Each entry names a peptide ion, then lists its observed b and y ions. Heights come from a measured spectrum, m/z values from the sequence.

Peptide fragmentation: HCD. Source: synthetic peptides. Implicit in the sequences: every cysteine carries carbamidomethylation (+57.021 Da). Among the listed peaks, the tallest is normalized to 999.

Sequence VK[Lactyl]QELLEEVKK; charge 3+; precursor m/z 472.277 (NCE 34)
mz=147.113 int=377 y1
mz=275.208 int=544 y2
mz=279.150 int=47 b4²⁺
mz=300.192 int=771 b2
mz=373.226 int=68 y6²⁺
mz=374.276 int=344 y3
mz=428.250 int=605 b3
mz=503.319 int=391 y4
mz=557.293 int=988 b4
mz=632.361 int=999 y5
mz=658.377 int=60 y10²⁺
mz=670.377 int=228 b5
mz=745.445 int=551 y6
mz=783.461 int=41 b6
mz=858.529 int=122 y7
mz=987.572 int=102 y8
mz=1115.631 int=24 y9

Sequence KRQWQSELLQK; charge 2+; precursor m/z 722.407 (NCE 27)
mz=147.113 int=220 y1
mz=275.171 int=529 y2
mz=388.255 int=320 y3
mz=413.262 int=100 b3
mz=472.241 int=130 b7²⁺
mz=501.340 int=270 y4
mz=528.783 int=270 b8²⁺
mz=585.325 int=509 b9²⁺
mz=649.354 int=999 b10²⁺
mz=658.359 int=589 y10²⁺
mz=717.414 int=110 y6
mz=727.400 int=200 b5
mz=943.474 int=360 b7
mz=1056.558 int=480 b8
mz=1169.643 int=949 b9
mz=1297.701 int=390 b10
mz=1315.712 int=100 y10

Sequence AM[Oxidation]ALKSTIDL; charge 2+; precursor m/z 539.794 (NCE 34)
mz=132.102 int=639 y1
mz=219.080 int=699 b2
mz=247.129 int=999 y2
mz=290.117 int=609 b3
mz=403.201 int=250 b4
mz=474.247 int=50 b9²⁺
mz=531.296 int=70 b5
mz=548.293 int=20 y5
mz=618.328 int=80 b6
mz=676.388 int=190 y6
mz=719.376 int=280 b7
mz=789.472 int=120 y7
mz=832.460 int=110 b8
mz=860.509 int=340 y8
mz=947.487 int=210 b9

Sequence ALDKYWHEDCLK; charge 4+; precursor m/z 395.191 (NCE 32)
mz=147.113 int=919 y1
mz=185.128 int=170 b2
mz=260.197 int=250 y2
mz=300.155 int=40 b3
mz=401.182 int=759 y6²⁺
mz=420.228 int=440 y3
mz=426.869 int=80 y9³⁺
mz=465.212 int=160 y10³⁺
mz=494.221 int=290 y7²⁺
mz=502.906 int=30 y11³⁺
mz=535.254 int=480 y4
mz=575.753 int=380 y8²⁺
mz=639.800 int=250 y9²⁺
mz=664.297 int=819 y5
mz=697.314 int=280 y10²⁺
mz=801.356 int=999 y6
mz=987.435 int=420 y7
mz=1150.499 int=180 y8

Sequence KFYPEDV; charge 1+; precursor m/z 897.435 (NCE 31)
mz=118.086 int=30 y1
mz=276.171 int=60 b2
mz=362.156 int=40 y3
mz=439.234 int=480 b3
mz=459.209 int=999 y4
mz=536.287 int=30 b4
mz=622.272 int=410 y5
mz=665.329 int=50 b5
mz=780.356 int=110 b6